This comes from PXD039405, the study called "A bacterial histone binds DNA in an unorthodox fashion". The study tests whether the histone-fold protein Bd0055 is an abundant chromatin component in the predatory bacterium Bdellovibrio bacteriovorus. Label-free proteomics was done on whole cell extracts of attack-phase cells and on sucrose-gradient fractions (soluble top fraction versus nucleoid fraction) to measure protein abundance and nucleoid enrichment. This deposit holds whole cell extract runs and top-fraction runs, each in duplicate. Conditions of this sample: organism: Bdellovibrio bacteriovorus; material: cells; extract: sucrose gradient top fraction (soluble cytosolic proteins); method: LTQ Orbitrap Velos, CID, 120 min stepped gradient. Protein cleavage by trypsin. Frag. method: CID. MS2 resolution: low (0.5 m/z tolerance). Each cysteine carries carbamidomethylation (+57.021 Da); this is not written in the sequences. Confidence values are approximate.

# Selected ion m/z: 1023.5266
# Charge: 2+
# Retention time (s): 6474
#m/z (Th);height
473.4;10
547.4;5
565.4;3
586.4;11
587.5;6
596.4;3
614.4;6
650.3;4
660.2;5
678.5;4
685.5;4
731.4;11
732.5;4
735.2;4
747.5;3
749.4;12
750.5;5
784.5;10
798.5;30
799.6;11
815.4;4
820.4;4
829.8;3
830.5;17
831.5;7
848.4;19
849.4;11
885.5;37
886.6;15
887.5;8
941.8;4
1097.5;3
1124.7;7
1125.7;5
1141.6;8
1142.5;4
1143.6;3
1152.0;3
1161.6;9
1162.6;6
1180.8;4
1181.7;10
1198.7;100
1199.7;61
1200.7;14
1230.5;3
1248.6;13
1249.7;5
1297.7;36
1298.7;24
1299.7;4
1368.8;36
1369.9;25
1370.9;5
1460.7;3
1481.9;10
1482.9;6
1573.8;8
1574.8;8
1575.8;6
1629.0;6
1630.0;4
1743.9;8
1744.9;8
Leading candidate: TCGVM(ox)IAVGQQSPDIAVGVK
Assignment confidence: good
Chemical formula: C86H148N24O29S2; Monoisotopic mass: 2045.0285 Da; Precursor error: +4.9 ppm; Share of listed intensity explained: 88%; Bond coverage: 11 of 19; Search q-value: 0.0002; Source protein: S-adenosylmethionine synthase (metK, Q6MPK2); Position in protein: 89-108; Species: Bdellovibrio bacteriovorus; Observed mass: 2045.039 Da; Residues whose order the peaks leave open: T1-V4, P13-D14, A16-V17, G18-K20
Marked peaks: 473.4 = y5; 547.4 = b5-H2O; 565.4 = b5; 586.4 = y6; 587.5 = y6 isotope; 650.3 = a6; 660.2 = b6-H2O; 678.5 = b6; 731.4 = b7-H2O; 732.5 = b7-H2O isotope; 749.4 = b7; 750.5 = b7 isotope; 798.5 = y8; 799.6 = y8 isotope; 820.4 = a8; 830.5 = b8-H2O; 831.5 = b8-H2O isotope; 848.4 = b8; 849.4 = b8 isotope; 885.5 = y9; 886.6 = y9 isotope; 1124.7 = y11-NH3; 1125.7 = y11-NH3 isotope; 1141.6 = y11; 1142.5 = y11 isotope; 1161.6 = b11; 1162.6 = b11 isotope; 1180.8 = y12-H2O; 1181.7 = y12-NH3; 1198.7 = y12; 1199.7 = y12 isotope; 1230.5 = b12-H2O; 1248.6 = b12; 1249.7 = b12 isotope; 1297.7 = y13; 1298.7 = y13 isotope; 1368.8 = y14; 1369.9 = y14 isotope; 1460.7 = b14; 1481.9 = y15; 1482.9 = y15 isotope; 1573.8 = b15; 1574.8 = b15 isotope; 1629.0 = y16; 1630.0 = y16 isotope; 1743.9 = b17; 1744.9 = b17 isotope